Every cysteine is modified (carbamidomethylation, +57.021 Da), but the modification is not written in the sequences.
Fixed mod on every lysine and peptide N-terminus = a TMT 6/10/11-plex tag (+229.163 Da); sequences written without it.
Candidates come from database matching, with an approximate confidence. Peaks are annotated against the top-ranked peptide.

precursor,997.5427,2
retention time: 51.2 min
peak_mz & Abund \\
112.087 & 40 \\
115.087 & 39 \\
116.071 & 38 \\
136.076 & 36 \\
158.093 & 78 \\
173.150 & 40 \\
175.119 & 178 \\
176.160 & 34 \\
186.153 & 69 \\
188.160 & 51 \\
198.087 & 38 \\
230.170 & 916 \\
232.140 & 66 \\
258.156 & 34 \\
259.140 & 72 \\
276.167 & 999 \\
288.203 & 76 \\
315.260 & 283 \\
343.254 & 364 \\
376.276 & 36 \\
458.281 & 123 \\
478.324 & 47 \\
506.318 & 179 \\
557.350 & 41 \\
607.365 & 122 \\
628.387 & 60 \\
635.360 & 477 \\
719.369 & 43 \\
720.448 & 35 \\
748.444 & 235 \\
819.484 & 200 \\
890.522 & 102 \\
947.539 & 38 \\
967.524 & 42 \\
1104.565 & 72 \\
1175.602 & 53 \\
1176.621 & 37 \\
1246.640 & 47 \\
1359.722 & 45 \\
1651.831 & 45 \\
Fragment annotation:
175.119	y1 +R
276.167	y2 +T
719.369	y7
1104.565	y12
1175.602	y13 +A
1246.640	y14 +A
1359.722	y15 +L
1651.831	y17 +YE
343.254	b1 +I
506.318	b2 +Y
635.360	b3 +E
748.444	b4 +L
819.484	b5 +A
890.522	b6 +A
947.539	b7 +G
158.093	y1-NH3
258.156	y2-H2O
259.140	y2-NH3
315.260	a1
478.324	a2
607.365	a3
720.448	a4
112.087	imm(R-NH3)
136.076	imm(Y)
230.170	whole tag
ID: IYELAAGGTAVGTGLN(deam)TR
Certainty: 0.99
PTMs: deamidation on N16
Elemental formula: C84[13C]4H145N22[15N]O29
Calculated mass: 1993.0683 Da
Source protein: Fumarate hydratase, mitochondrial (Fh, P97807)
Position in protein: 266-283
Species: Mus musculus

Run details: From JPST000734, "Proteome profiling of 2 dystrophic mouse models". Taxon: Mus musculus. Sample conditions: strain: C57BL/6 background; material: tibialis anterior muscle; health: mixed: healthy and Duchenne muscular dystrophy models; time: 80 weeks of age; multiplexed genotypes: wild type, mdx, mdx52 (3 mice each); fraction: IEF fraction 34. For digestion, trypsin was used. Acquisition details: instrument Q Exactive, fragmentation HCD.